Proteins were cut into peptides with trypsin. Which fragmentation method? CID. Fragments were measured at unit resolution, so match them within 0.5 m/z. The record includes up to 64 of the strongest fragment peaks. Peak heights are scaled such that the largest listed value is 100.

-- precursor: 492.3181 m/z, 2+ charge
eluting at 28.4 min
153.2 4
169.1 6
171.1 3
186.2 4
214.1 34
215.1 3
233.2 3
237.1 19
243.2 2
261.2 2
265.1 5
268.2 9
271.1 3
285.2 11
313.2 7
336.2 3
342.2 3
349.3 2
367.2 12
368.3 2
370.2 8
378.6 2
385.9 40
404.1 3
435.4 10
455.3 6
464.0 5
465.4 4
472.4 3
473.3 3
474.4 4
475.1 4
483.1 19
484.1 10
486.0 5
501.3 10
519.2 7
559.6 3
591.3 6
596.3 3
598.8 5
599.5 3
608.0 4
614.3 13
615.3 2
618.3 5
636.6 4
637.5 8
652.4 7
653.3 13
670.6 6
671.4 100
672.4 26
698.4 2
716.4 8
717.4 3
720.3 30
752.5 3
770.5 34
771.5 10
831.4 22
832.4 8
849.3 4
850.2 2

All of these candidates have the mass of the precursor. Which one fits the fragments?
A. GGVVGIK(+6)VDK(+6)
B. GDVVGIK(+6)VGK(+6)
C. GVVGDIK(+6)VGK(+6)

A

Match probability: 0.99
Peak labels:
mz,ion
153.2,y1
186.2,a3
214.1,b3
268.2,y2
285.2,a4
313.2,b4
342.2,a5
349.3,y3-H2O
367.2,y3
368.3,y3 13C
370.2,b5
385.9,y7++
435.4,y8++
501.3,y4
599.5,b7-H2O
614.3,y5
615.3,y5 13C
653.3,y6-H2O
671.4,y6
672.4,y6 13C
698.4,b8-H2O
716.4,b8
717.4,b8 13C
752.5,y7-H2O
770.5,y7
771.5,y7 13C
831.4,b9
832.4,b9 13C